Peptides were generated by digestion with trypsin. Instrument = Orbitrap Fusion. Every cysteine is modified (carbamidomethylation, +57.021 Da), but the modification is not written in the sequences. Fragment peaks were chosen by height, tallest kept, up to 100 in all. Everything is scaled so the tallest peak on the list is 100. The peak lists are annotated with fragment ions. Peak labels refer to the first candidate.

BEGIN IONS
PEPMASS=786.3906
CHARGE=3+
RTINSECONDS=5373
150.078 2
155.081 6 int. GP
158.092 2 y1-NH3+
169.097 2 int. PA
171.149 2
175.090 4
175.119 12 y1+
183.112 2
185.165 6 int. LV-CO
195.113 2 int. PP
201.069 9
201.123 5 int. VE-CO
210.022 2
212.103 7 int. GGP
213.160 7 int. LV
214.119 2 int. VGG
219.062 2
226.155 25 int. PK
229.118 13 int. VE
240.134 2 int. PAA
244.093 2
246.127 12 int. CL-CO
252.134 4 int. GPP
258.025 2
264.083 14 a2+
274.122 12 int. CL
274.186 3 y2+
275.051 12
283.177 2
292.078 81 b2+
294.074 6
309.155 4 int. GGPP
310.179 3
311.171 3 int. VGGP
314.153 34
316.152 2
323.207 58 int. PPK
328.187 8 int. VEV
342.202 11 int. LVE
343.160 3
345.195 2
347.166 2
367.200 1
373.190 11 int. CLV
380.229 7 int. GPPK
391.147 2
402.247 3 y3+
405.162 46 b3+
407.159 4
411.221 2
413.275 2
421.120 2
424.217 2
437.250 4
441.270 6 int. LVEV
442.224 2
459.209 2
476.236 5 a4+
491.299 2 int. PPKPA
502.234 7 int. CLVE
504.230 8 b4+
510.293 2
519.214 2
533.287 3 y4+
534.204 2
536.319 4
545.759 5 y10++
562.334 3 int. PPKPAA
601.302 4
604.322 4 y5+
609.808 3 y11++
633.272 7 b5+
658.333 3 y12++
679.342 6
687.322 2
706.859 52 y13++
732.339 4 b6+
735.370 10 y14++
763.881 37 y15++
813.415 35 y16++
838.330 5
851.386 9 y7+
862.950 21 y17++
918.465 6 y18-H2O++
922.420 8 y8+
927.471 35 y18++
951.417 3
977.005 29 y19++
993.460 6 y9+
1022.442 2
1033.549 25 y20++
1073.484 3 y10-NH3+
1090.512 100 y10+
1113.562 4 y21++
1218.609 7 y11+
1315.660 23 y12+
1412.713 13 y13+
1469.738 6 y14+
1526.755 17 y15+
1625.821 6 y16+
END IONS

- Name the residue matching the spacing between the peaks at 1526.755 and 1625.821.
  The gap is 99.066, which matches valine (V), residue mass 99.068.

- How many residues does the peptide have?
  Residue count: 22.

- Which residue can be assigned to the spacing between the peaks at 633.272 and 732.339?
  Peak-to-peak difference 99.067; matches valine (V), residue mass 99.068.

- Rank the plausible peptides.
  MCLVEVVGGPPKPAASCAMQVR
Estimated confidence: 99%
Alternative assignments: -

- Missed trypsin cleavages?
  No.

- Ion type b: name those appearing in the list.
  b2, b3, b4, b5 and b6.

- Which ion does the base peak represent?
  The ion y10+ gives the peak at m/z 1090.512; it corresponds to the last 10 residues (PAASCAMQVR), charge 1+.

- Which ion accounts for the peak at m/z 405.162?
  Peak at m/z 405.162, assigned b3+: the first 3 residues (MCL), charge 1+.